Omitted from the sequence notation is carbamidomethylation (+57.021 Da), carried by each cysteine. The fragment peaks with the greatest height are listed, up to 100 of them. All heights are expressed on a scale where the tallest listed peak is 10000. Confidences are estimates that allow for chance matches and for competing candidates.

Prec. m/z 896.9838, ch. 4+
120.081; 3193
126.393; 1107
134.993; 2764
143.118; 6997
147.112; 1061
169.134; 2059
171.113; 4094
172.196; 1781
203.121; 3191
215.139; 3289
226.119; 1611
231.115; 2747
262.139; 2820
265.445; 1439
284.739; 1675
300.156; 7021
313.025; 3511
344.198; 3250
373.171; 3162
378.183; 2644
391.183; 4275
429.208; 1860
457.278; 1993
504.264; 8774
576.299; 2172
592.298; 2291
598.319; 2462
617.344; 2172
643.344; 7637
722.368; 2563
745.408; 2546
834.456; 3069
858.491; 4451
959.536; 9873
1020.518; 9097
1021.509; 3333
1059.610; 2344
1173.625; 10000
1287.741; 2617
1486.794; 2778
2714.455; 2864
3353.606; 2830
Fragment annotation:
- 120.081: imm(F)
- 143.118: int. LG-CO
- 147.112: y1
- 171.113: int. LG
- 203.121: a2
- 215.139: int. TL
- 226.119: int. PQ
- 231.115: b2
- 262.139: y2
- 300.156: int. LGE
- 344.198: int. FPV
- 373.171: y3-H2O
- 378.183: b3
- 391.183: y3
- 457.278: int. PVFL
- 504.264: y4
- 617.344: y5
- 643.344: int. PVFLGE
- 745.408: y6
- 834.456: b7
- 858.491: y7
- 959.536: y8
- 1020.518: b9
- 1173.625: y10
- 1486.794: y13
Rank 1: VMFPVFLGEPVSPQTLAATLAELDVTLQLLEDK 0.90
Mods: none
Chemical formula: C165H266N36O50S
Explained intensity: 74%
Organism: Homo sapiens
Measured neutral mass: 3583.906 Da
Stretches of unproven order: V1-M2, P4-L7, G8-E9, P10-L20, A21-L23, D24-V25

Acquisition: This sample is of Homo sapiens origin. Protease used: trypsin. Peptide fragmentation: HCD.